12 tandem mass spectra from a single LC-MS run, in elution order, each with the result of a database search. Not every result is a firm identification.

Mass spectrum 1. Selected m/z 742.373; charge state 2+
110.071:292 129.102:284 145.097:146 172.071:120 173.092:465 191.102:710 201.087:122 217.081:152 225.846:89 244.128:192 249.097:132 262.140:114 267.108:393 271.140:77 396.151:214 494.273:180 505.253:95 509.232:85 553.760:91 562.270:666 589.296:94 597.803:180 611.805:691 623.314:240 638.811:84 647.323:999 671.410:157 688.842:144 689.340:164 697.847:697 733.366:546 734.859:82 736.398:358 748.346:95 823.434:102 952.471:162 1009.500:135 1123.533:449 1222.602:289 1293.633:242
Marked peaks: 191.102 is y_2+ +TA, 262.140 is y_3+ +A, 748.346 is y_8+, 494.273 is b_4+, 623.314 is b_5+ +E, 736.398 is b_6+ +I, 823.434 is b_7+ +S, 952.471 is b_8+ +E, 1009.500 is b_9+ +G, 505.253 is b_9++, 1123.533 is b_10+ +N, 562.270 is b_10++, 1222.602 is b_11+ +V, 611.805 is b_11++, 1293.633 is b_12+ +A, 647.323 is b_12++, 697.847 is b_13++ +T, 173.092 is y_2-H2O+, 244.128 is y_3-H2O+, 553.760 is b_10-NH3++, 638.811 is b_12-NH3++, 688.842 is b_13-H2O++, 689.340 is b_13-NH3++, 733.366 is p-H2O++, 172.071 is int(GN), 217.081 is int(SE), 249.097 is int(EH-H2O), 267.108 is int(EH), 271.140 is int(GNV), 396.151 is int(EHE), 509.232 is int(EHEI), 110.071 is immonium H
Assignment: KVEHEISEGNVATA [99%]
Mods: none | Specificity: one end was not made by the enzyme | Order taken from the database: K1-H4

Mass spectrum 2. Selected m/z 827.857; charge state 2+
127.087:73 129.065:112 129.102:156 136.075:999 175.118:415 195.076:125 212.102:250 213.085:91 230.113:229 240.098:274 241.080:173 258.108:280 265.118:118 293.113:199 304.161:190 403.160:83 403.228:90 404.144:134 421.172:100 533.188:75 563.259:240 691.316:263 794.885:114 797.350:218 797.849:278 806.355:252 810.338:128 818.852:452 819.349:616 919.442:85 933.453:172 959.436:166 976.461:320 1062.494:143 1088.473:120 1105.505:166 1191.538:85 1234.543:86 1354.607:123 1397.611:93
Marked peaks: 175.118 is y_1+ +R, 304.161 is y_2+ +E, 403.228 is y_3+ +V, 563.259 is y_4+ +C(cam), 691.316 is y_5+ +Q, 919.442 is y_7+ +GK(carb), 976.461 is y_8+ +G, 1105.505 is y_9+ +E, 1234.543 is y_10+ +E, 1397.611 is y_11+ +Y, 258.108 is b_2+ +QE, 421.172 is b_3+ +Y, 959.436 is y_8-NH3+, 1088.473 is y_9-NH3+, 240.098 is b_2-H2O+, 241.080 is b_2-NH3+, 403.160 is b_3-H2O+, 404.144 is b_3-NH3+, 533.188 is b_4-NH3+, 230.113 is a_2+, 818.852 is p-H2O++, 819.349 is p-NH3++, 265.118 is int(EY-CO), 293.113 is int(EY), 136.075 is immonium Y
Assignment: QEYEEGGK(carb)QC(cam)VER [90%]
Mods: carbamylation on K8 and carbamidomethylation on C10 | Order taken from the database: Q1-E2, G7-K8

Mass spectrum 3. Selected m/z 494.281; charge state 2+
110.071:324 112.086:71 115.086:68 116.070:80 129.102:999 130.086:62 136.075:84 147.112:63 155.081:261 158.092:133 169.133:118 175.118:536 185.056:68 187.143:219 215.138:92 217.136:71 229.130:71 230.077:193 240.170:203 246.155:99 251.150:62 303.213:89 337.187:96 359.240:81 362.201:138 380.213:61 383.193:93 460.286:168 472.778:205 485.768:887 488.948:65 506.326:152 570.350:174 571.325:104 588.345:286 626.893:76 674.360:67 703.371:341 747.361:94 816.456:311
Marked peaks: 175.118 is y_1+ +R, 246.155 is y_2+ +A, 359.240 is y_3+ +I, 460.286 is y_4+ +T, 588.345 is y_5+ +Q, 703.371 is y_6+ +D, 816.456 is y_7+ +L, 158.092 is y_1-NH3+, 229.130 is y_2-NH3+, 383.193 is b_3-NH3+, 485.768 is p-NH3++, 187.143 is int(TI-CO), 215.138 is int(TI), 112.086 is immonium R-NH3
Assignment: (carb)-KLDQTIAR [90%]
Mods: carbamylation on the N-terminus | Order taken from the database: none

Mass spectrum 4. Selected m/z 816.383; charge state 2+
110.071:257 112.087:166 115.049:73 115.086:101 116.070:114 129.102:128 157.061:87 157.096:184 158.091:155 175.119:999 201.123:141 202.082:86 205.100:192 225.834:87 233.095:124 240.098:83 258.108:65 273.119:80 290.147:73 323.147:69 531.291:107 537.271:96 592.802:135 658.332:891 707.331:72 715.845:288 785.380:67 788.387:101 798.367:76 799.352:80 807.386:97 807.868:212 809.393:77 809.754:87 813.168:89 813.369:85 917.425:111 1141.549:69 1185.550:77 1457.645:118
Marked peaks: 175.119 is y_1+ +R, 290.147 is y_2+ +D, 531.291 is y_4+ +QL, 788.387 is y_6+ +QE, 917.425 is y_7+ +E, 537.271 is y_8++ +R, 658.332 is y_10++ +LE, 715.845 is y_11++ +N(deam), 202.082 is b_2+ +SN, 1457.645 is b_12+, 158.091 is y_1-NH3+, 273.119 is y_2-NH3+, 1185.550 is y_9-NH3+, 707.331 is y_11-NH3++, 807.386 is p-H2O++, 807.868 is p-NH3++, 240.098 is int(EQ-H2O), 258.108 is int(EQ), 112.087 is immonium R-NH3
Assignment: SNN(deam)LEREQEQLDR [99%]
Mods: deamidation on N3 | Order taken from the database: S1-N2, L4-E5, Q8-E9, Q10-L11

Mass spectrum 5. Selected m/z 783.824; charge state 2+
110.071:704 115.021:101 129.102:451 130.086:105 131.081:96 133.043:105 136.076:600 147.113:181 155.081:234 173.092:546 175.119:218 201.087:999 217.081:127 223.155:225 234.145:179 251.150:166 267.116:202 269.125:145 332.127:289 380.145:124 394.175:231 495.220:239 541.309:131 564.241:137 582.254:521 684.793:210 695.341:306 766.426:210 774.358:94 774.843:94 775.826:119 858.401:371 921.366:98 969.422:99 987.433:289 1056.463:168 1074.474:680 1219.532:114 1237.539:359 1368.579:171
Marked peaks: 147.113 is y_1+ +K, 234.145 is y_2+ +S, 394.175 is y_3+ +C(cam), 495.220 is y_4+ +T, 582.254 is y_5+ +S, 695.341 is y_6+ +L, 858.401 is y_7+ +Y, 1074.474 is y_9+ +SE, 1237.539 is y_10+ +Y, 129.102 is y_1-H2O+, 130.086 is y_1-NH3+, 564.241 is y_5-H2O+, 1056.463 is y_9-H2O+, 1219.532 is y_10-H2O+, 155.081 is a_2+, 217.081 is int(SE), 380.145 is int(YSE), 133.043 is immonium C(cam), 136.076 is immonium Y
Assignment: AE(-h2o)M(ox)YSEYLSTC(cam)SK [65%] or AEM(ox)YS(-h2o)EYLSTC(cam)SK [15%]

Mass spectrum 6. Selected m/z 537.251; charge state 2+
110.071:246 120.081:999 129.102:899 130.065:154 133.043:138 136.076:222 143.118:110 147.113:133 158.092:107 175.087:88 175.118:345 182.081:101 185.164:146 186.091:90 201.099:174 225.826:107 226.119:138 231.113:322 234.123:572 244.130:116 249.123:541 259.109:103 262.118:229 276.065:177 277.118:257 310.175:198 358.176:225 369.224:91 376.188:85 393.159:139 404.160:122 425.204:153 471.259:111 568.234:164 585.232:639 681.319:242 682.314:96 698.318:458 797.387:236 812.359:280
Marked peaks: 182.081 is y_1+ +Y, 310.175 is y_2+ +K, 425.204 is y_3+ +D, 585.232 is y_4+ +C(cam), 698.318 is y_5+ +I, 797.387 is y_6+ +V, 277.118 is b_2+ +EF, 376.188 is b_3+ +V, 259.109 is b_2-H2O+, 358.176 is b_3-H2O+, 471.259 is b_4-H2O+, 249.123 is a_2+, 244.130 is int(DK), 276.065 is int(C(cam)D), 404.160 is int(C(cam)DK), 120.081 is immonium F, 133.043 is immonium C(cam), 136.076 is immonium Y
Assignment: EFVIC(cam)DKY [99%]
Mods: carbamidomethylation on C5 | Specificity: one end was not made by the enzyme | Order taken from the database: E1-F2

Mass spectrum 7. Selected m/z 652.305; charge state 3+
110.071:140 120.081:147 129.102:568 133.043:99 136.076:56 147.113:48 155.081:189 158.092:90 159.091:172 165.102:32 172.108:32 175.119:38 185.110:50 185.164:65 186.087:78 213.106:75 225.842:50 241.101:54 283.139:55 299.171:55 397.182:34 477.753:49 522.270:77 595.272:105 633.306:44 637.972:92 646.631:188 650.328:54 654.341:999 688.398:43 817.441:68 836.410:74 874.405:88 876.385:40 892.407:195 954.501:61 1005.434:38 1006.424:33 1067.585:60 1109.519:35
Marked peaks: 147.113 is y_1+ +K, 522.270 is y_4+ +SC(cam)K, 650.328 is y_5+ +Q, 836.410 is y_6+ +W, 1109.519 is y_8+ +C(cam)L, 892.407 is y_14++, 595.272 is y_14+++, 172.108 is b_1+ +(carb)-K, 1006.424 is b_8+, 129.102 is y_1-H2O+, 633.306 is y_5-NH3+, 155.081 is b_3-NH3++, 646.631 is p-NH3+++, 283.139 is int(PGQ), 397.182 is int(PGQN), 120.081 is immonium F, 133.043 is immonium C(cam), 159.091 is immonium W
Assignment: (carb)-KPGQNFMC(cam)LWQSC(cam)KK [70%] or K(carb)PGQNFMC(cam)LWQSC(cam)KK [15%]

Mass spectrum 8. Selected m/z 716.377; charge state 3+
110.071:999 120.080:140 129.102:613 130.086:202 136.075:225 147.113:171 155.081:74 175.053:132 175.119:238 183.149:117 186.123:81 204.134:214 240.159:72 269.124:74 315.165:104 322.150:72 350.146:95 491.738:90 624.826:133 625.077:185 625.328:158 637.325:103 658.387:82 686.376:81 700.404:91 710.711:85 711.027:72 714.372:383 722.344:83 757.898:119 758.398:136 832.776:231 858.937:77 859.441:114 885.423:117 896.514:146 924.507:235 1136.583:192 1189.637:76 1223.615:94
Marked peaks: 147.113 is y_1+ +K, 204.134 is y_2+ +G, 1223.615 is y_11+, 714.372 is b_6+, 924.507 is b_8+ +PL, 1136.583 is b_10+ +PD, 637.325 is b_11++ +H, 757.898 is b_13++ +LQ, 858.937 is b_15++ +MA, 129.102 is y_1-H2O+, 130.086 is y_1-NH3+, 186.123 is y_2-H2O+, 315.165 is y_3-NH3+, 686.376 is a_6+, 896.514 is a_8+, 350.146 is int(PDH), 110.071 is immonium H, 758.398 is b_13++ 13C, 859.441 is b_15++ 13C
Assignment: (cam)-MLARGQPLPDHLQMAVQGK [30%] or M(cam)LARGQPLPDHLQMAVQGK [5%]

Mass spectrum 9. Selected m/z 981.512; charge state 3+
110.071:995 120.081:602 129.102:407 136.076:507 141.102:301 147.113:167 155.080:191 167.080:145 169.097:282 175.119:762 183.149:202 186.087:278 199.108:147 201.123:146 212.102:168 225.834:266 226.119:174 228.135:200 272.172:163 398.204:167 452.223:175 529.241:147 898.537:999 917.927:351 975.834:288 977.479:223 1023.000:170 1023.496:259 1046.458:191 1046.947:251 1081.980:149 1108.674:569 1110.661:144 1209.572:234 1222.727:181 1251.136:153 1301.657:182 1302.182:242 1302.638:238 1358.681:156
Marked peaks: 175.119 is y_1+ +R, 898.537 is y_8+, 1108.674 is y_10+ +PL, 1222.727 is y_11+ +N, 186.087 is b_2+ +GQ, 917.927 is b_15++, 1023.000 is b_17++ +PL, 975.834 is p-NH3+++, 199.108 is int(PT), 201.123 is int(LS), 212.102 is int(NP), 110.071 is immonium H, 120.081 is immonium F, 136.076 is immonium Y, 1023.496 is b_17++ 13C
Assignment: GQLSWHQK(cam)TYAFSENPLPTVEIAIR [20%] or GQLSWH(cam)QKTYAFSENPLPTVEIAIR [10%]

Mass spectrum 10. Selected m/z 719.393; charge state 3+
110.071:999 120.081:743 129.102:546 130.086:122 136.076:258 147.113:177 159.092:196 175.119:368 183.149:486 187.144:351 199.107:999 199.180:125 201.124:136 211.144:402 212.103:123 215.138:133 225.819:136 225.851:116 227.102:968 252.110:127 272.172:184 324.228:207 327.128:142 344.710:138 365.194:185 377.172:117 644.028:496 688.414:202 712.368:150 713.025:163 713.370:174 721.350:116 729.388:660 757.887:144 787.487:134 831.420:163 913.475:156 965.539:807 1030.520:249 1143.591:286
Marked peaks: 147.113 is y_1+ +K, 729.388 is y_6+, 365.194 is y_6++, 1030.520 is y_9+ +SVD, 1143.591 is y_10+ +I, 965.539 is y_17++, 644.028 is y_17+++, 227.102 is b_2+ +PE, 129.102 is y_1-H2O+, 130.086 is y_1-NH3+, 712.368 is y_6-NH3+, 199.107 is a_2+, 183.149 is int(PI-CO), 201.124 is int(IS), 211.144 is int(PI), 212.103 is int(PN), 252.110 is int(NH), 324.228 is int(PII), 327.128 is int(DPN), 688.414 is int(PIIINH), 110.071 is immonium H
Assignment: PEPIIINHVISVDPNDQKK [90%]
Mods: none | Specificity: one end was not made by the enzyme | Order taken from the database: P1-E2, P3-V9, S11-D13, P14-K18

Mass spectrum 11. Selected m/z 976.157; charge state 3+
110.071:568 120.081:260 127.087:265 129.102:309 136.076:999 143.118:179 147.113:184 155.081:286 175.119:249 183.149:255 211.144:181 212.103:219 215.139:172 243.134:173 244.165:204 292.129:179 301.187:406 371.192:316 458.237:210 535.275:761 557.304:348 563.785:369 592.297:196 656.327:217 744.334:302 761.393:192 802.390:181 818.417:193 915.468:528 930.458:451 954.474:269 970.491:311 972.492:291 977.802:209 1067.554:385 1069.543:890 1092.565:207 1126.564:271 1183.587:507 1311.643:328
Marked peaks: 147.113 is y_1+ +K, 244.165 is y_2+ +P, 301.187 is y_3+ +G, 557.304 is y_6+ +GAQ, 761.393 is y_8+ +GF, 818.417 is y_9+ +G, 915.468 is y_10+ +P, 458.237 is y_10++, 972.492 is y_11+ +G, 1069.543 is y_12+ +P, 535.275 is y_12++, 1126.564 is y_13+ +G, 563.785 is y_13++, 1183.587 is y_14+ +G, 592.297 is y_14++, 1311.643 is y_16+ +GA, 656.327 is y_16++, 930.458 is y_21++, 243.134 is b_2+ +LE, 371.192 is b_3+ +Q, 744.334 is b_6+ +VC(cam)N, 954.474 is b_8+ +PI, 1067.554 is b_9+ +I, 129.102 is y_1-H2O+, 215.139 is a_2+, 127.087 is int(GP-CO), 155.081 is int(GP), 183.149 is int(PI-CO), 211.144 is int(PI), 212.103 is int(NP), 292.129 is int(YQ), 120.081 is immonium F, 136.076 is immonium Y
Assignment: LEQVC(cam)NPIISGLYQGAGGPGPGGFGAQGPK [99%]
Mods: carbamidomethylation on C5 | Specificity: one end was not made by the enzyme | Order taken from the database: L1-E2, V4-N6, P7-I8, S10-Q14, G15-A16, G23-F24, G25-Q27

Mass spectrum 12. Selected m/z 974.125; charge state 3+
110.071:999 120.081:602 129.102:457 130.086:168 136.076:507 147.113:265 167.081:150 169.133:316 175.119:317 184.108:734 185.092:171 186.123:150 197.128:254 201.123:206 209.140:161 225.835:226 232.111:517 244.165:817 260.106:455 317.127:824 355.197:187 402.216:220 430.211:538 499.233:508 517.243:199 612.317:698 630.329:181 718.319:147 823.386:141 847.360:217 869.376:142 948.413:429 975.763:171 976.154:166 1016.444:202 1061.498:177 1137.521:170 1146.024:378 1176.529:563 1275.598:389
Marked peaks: 147.113 is y_1+ +K, 244.165 is y_2+ +P, 718.319 is y_6+, 847.360 is y_7+ +E, 948.413 is y_8+ +T, 1061.498 is y_9+ +L, 1176.529 is y_10+ +D, 1275.598 is y_11+ +V, 1146.024 is y_20++, 260.106 is b_2+ +(cam)-AM, 317.127 is b_3+ +G, 430.211 is b_4+ +I, 517.243 is b_5+ +S, 630.329 is b_6+ +I, 129.102 is y_1-H2O+, 130.086 is y_1-NH3+, 355.197 is y_3-H2O+, 499.233 is b_5-H2O+, 612.317 is b_6-H2O+, 232.111 is a_2+, 402.216 is a_4+, 167.081 is int(PS-H2O), 169.133 is int(PV-CO), 185.092 is int(PS), 197.128 is int(PV), 201.123 is int(IS), 120.081 is immonium F
Assignment: (cam)-AMGISIPSPVMENNFVDLTEDTEEPK [70%] or AM(cam)GISIPSPVMENNFVDLTEDTEEPK [5%]

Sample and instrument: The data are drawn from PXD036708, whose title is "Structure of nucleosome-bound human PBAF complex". Derived from Homo sapiens. PBAF (expressed in Expi293F cells) mixed 1:1 with acetylated nucleosome plus ADP-BeF3, cross-linked with DSS, acetone precipitated, reduced, alkylated, trypsin digested, C18 desalted; EASY-nLC, Q Exactive DDA, pLink2 analysis. Experimental condition: strain: Expi293F; material: purified recombinant PBAF complex bound to acetylated nucleosome; treatment: DSS cross-linking with ADP-BeF3. Protease: trypsin. Data were collected with HCD fragmentation on Q Exactive.